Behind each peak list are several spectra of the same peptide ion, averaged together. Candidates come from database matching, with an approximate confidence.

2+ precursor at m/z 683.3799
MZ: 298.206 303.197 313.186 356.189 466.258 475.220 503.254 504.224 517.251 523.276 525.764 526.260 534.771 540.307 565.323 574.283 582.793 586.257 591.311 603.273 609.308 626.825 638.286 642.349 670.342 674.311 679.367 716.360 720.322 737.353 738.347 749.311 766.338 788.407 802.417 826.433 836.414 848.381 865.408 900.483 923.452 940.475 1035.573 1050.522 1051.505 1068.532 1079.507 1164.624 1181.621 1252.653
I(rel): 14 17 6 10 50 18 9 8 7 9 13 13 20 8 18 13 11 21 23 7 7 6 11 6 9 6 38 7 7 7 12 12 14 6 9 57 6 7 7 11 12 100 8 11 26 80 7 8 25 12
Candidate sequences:
1. LAIQNFNVYVGK	99%
Modifications: none; Elemental formula: C64H100N16O17; Calculated mass: 1364.7452 Da; Matched intensity: 73%; Bond coverage: 9 of 11
Fragment annotation: 303.197 [y3 +VGK] | 466.258 [y4 +Y] | 565.323 [y5 +V] | 679.367 [y6 +N] | 826.433 [y7 +F] | 940.475 [y8 +N] | 1068.532 [y9 +Q] | 534.771 [y9^2] | 1181.621 [y10 +I] | 591.311 [y10^2] | 1252.653 [y11 +A] | 626.825 [y11^2] | 298.206 [b3 +LAI] | 540.307 [b5 +QN] | 900.483 [b8 +FNV] | 923.452 [y8-NH3] | 1051.505 [y9-NH3] | 526.260 [y9-NH3^2] | 582.793 [y10-NH3^2] | 523.276 [b5-NH3] | 670.342 [b6-NH3] | 313.186 [internal-AIQ] | 356.189 [internal-IQN] | 475.220 [internal-NFNV] | 503.254 [internal-IQNF]

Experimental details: Material from Zea mays was analysed. Peptides were fragmented with CID.